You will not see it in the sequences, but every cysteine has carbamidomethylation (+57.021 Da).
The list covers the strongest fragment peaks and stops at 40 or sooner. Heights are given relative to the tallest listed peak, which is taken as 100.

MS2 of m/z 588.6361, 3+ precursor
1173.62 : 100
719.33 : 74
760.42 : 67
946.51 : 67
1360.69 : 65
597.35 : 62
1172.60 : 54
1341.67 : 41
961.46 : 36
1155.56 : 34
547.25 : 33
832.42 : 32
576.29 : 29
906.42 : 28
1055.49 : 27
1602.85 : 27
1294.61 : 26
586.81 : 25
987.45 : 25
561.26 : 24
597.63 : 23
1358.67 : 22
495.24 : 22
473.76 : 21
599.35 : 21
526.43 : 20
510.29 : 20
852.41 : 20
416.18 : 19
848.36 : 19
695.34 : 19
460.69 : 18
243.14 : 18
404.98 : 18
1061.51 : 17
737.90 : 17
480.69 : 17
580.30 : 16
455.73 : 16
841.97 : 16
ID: YKNWPESVYFFKR
ID confidence: 0.90
Calculated mass: 1762.8831 Da
Error: +1.9 ppm
Matched intensity: 31%
Backbone bonds with an ion: 5 of 12
Protein: Proteoglycan 4 (PRG4, Q92954)
Position in protein: 1252-1264
Organism: Homo sapiens
Precursor neutral mass: 1762.886 Da
Order taken from the database: Y1-N3, P5-E6, S7-V8, F10-R13
Annotated peaks:
y5: 760.42
y7: 946.51
y4: 597.35
y9: 1172.60
y10-17: 1341.67
y9^2: 586.81
b8-17: 987.45
y10: 1358.67
y7^2: 473.76

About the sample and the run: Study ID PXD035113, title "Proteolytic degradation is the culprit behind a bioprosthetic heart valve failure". The sample was sourced from Homo sapiens. The digesting enzyme was trypsin. Mass spectrometer used: maXis.